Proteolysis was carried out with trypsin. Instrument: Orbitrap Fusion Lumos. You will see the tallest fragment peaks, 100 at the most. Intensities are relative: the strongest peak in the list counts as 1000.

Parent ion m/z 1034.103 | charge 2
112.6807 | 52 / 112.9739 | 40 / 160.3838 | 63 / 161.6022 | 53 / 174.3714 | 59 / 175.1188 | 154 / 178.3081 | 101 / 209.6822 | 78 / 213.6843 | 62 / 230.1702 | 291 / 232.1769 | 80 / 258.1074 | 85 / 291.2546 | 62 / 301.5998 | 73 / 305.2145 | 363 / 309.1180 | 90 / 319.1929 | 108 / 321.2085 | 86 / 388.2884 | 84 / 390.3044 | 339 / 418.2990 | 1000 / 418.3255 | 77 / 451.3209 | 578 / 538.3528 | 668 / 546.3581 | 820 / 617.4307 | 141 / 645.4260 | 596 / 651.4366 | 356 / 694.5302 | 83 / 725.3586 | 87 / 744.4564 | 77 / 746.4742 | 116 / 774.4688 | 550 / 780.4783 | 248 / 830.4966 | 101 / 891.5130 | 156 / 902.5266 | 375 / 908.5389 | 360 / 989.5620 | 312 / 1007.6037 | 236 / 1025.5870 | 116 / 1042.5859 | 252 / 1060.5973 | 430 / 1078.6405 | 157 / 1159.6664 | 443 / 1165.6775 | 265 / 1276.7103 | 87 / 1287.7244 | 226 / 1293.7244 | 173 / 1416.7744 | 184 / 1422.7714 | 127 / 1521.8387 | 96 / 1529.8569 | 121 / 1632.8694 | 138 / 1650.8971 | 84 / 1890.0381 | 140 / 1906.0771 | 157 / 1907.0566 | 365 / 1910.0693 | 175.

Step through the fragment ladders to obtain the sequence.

The precursor sits at m/z 1034.103 with charge 2+, so the neutral mass is 2066.191 Da.

In the y series, reading runs from the C-terminus and begins at water plus a proton (19.018):
y1 451.3209: +432.3031 = K(+304.21)
y2 538.3528: +87.0319 = S
y3 651.4366: +113.0838 = L/I
y4 780.4783: +129.0417 = E
y5 908.5389: +128.0606 = Q
y6 1007.6037: +99.0648 = V
y7 1078.6405: +71.0368 = A
y8 1165.6775: +87.0370 = S
y9 1293.7244: +128.0469 = Q
y10 1422.7714: +129.0470 = E
y11 1521.8387: +99.0673 = V
Subtract the last y ion from the whole peptide (MH+): 545.36 = perhaps L/I + Q, after taking off the terminal +304.21 (order unknown)

b ions: N-terminus first, starting mass one proton (1.007):
b1 418.2990: +417.2917 = L/I with the terminal +304.21
b2 546.3581: +128.0591 = Q
b3 645.4260: +99.0679 = V
b4 774.4688: +129.0428 = E
b5 902.5266: +128.0578 = Q
b6 989.5620: +87.0354 = S
b7 1060.5973: +71.0353 = A
b8 1159.6664: +99.0691 = V
b9 1287.7244: +128.0580 = Q
b10 1416.7744: +129.0500 = E
b11 1529.8569: +113.0825 = L/I
Step from the last b ion to MH+ less water: 519.33 = perhaps K(+304.21) + S (order unknown)

Sequence matched: [TMTpro]-LQVEQSAVQELSK[TMTpro] (theoretical mass 2066.187 Da). Note that the steps do not separate L from I.

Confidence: very strong, 99%
Annotated peaks: 418.2990 = b1 | 546.3581 = b2 | 538.3528 = y2 | 645.4260 = b3 | 451.3209 = y1 | 774.4688 = b4 | 1159.6664 = b8 | 1060.5973 = b7 | 902.5266 = b5 | 305.2145 = tag ion | 908.5389 = y5 | 651.4366 = y3 | 390.3044 = a1 | 989.5620 = b6 | 1165.6775 = y8 | 1042.5859 = b7-H2O | 780.4783 = y4 | 1007.6037 = y6 | 1287.7244 = b9 | 1416.7744 = b10 | 1293.7244 = y9 | 1078.6405 = y7 | 891.5130 = y5-NH3 | 617.4307 = a3 | 1632.8694 = y12-NH3 | 1422.7714 = y10 | 1529.8569 = b11 | 746.4742 = a4 | 1025.5870 = prec-NH3++ | 1521.8387 = y11 | 1276.7103 = y9-NH3 | 258.1074 = internal EQ